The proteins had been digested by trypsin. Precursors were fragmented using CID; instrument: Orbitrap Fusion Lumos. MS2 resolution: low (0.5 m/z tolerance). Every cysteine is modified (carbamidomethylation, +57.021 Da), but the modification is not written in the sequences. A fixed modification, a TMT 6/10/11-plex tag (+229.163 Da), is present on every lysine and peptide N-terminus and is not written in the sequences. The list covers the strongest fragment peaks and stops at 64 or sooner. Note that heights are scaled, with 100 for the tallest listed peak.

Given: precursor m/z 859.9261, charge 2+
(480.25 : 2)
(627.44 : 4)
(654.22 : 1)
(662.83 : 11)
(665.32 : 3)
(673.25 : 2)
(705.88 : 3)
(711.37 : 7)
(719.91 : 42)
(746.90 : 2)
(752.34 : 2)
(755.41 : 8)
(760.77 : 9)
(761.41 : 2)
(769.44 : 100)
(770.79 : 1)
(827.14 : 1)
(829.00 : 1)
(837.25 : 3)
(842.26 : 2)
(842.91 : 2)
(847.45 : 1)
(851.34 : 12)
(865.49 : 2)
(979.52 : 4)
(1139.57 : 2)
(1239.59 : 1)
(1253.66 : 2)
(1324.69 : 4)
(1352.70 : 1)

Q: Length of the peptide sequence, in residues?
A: The peptide is 13 residues long.

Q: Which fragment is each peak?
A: 480.25 [b2 +HL]; 665.32 [b4 +GQ]; 752.34 [b5 +S]; 865.49 [b6 +L]; 979.52 [b7 +N]; 1139.57 [b8 +C]; 1253.66 [b9 +N]; 627.44 [b9++]; 1324.69 [b10 +A]; 662.83 [b10++]; 719.91 [b11++ +N]; 769.44 [b12++ +V]; 837.25 [y7-NH3]; 847.45 [b6-H2O]; 760.77 [b12-NH3++ or b12-H2O++]

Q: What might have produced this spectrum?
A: HLGQSLNCNANVY (prob. 0.99)

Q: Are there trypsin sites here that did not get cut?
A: Zero.

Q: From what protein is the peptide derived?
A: T-kininogen 1 (Map1, P01048), residues 343 to 355 (shared; other genes: 4).

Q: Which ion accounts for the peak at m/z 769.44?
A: m/z 769.44 = b12++; the first 12 residues (HLGQSLNCNANV), charge 2+.